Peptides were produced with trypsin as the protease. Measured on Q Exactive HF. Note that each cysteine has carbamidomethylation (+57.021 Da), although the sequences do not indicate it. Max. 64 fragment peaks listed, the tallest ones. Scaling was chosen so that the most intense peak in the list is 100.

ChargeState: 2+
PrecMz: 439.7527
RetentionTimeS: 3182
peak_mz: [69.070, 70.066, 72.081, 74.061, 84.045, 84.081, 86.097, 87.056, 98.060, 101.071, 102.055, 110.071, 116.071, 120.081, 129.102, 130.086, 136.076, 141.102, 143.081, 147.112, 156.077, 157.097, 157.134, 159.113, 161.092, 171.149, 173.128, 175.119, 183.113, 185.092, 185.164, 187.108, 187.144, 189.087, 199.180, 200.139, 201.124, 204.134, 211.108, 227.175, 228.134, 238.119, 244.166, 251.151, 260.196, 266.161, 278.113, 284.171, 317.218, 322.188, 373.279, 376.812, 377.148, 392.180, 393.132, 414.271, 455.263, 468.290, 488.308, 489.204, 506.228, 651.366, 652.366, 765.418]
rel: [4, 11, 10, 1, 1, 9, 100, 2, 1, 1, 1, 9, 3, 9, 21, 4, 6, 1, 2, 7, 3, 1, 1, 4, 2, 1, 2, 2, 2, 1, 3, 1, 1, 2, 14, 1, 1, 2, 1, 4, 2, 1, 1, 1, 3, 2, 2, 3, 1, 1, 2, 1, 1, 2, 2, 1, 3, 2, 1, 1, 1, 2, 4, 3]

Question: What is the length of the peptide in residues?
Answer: 7 amino acid residues.

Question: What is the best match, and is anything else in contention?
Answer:
1. INYDLLK: 99%

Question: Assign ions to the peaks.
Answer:
84.081  K-NH3 immonium
86.097  L/I immonium
87.056  N immonium
129.102  y1-H2O
130.086  y1-NH3
136.076  Y immonium
147.112  y1
199.180  int LL-CO
200.139  a2
211.108  b2-NH3
227.175  int LL
228.134  b2
260.196  y2
278.113  int NY
373.279  y3
392.180  int YDL
488.308  y4
489.204  b4-NH3
506.228  b4
651.366  y5
765.418  y6

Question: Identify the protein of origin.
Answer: Glutamate--cysteine ligase (100121797, A0A7M7G6R7), residues 588 to 594.

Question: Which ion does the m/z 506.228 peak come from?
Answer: m/z 506.228 represents b4, namely the first 4 residues (INYD), charge 1+.

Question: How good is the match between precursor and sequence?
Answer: The calculated m/z is 439.7527, so the error is -0.1 ppm.

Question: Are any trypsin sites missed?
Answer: None present.